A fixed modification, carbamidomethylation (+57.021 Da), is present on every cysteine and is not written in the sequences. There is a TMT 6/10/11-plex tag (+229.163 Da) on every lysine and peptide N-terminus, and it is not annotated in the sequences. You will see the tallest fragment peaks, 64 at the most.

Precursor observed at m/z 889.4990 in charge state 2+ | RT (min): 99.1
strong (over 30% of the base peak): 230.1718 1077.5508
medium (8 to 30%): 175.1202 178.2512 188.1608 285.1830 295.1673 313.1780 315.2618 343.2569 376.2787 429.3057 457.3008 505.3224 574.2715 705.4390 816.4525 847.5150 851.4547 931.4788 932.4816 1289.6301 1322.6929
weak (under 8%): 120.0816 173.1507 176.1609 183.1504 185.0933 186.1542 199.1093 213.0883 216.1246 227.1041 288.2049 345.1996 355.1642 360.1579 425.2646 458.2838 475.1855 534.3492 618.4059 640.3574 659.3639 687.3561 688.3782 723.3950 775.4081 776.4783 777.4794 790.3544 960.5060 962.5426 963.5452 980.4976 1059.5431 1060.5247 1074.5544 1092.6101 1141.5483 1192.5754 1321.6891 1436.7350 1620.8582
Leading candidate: INPFDDAASLEK
Confidence: 99%
PTMs: only the fixed ones; Molecular formula: C74[13C]8H130N16[15N]2O25; Protein: ATP-dependent endonuclease of the OLD family-like protein (Dhaf_4449, B8FVQ2); Protein positions: 147-158; Neutral mass: 1776.983 Da; Order not fixed by the main ion series: P3-D5
Annotated peaks:
120.0816,immonium F
230.1718,intact tag
315.2618,a1
343.2569,b1
360.1579,PFD internal
376.2787,y1
429.3057,a2
457.3008,b2
475.1855,PFDD internal
505.3224,y2
618.4059,y3
705.4390,y4
776.4783,y5
816.4525,b5
847.5150,y6
931.4788,b6
932.4816,b6 M+1
962.5426,y7
963.5452,y7 M+1
1321.6891,y10

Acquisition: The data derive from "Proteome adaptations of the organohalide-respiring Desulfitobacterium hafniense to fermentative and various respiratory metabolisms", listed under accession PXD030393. The specimen is from Desulfitobacterium hafniense DCB-2. Cell pellets sonicated, SDS-solubilised, FASP digestion with Lys-C/trypsin, TMT10plex labelling, pooled, OFF-Gel fractionation into 12 fractions; nano RP C18 LC on Orbitrap Fusion Lumos, top-speed DDA with HCD. Conditions of this sample: strain: DCB-2; material: cells; extract: OFF-Gel peptide fraction; fraction: 01. Proteins were cut into peptides with trypsin. Run on Orbitrap Fusion Lumos, fragmented with HCD.